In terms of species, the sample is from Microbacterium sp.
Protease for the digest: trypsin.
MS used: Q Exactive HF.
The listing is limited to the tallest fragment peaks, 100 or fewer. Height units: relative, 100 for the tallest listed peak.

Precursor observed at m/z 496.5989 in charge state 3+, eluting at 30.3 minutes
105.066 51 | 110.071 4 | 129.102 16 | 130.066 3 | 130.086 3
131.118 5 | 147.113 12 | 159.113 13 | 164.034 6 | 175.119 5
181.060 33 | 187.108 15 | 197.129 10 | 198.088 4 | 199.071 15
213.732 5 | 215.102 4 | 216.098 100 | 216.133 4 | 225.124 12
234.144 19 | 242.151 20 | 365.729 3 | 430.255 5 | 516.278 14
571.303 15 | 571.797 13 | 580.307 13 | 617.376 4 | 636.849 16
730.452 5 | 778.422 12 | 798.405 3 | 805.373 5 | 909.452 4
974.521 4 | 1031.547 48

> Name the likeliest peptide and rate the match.
SQIQGDELRVQSK (0.99)

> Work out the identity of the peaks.
147.11 [y1] | 234.14 [y2] | 617.38 [y5] | 730.45 [y6] | 365.73 [y6^2] | 430.26 [y7^2] | 974.52 [y8] | 1031.55 [y9] | 516.28 [y9^2] | 580.31 [y10^2] | 636.85 [y11^2] | 216.10 [b2] | 129.10 [y1-18] | 130.09 [y1-17] | 216.13 [y2-18] | 571.30 [y10-18^2] | 571.80 [y10-17^2] | 198.09 [b2-18] | 199.07 [b2-17] | 242.15 [internal QI]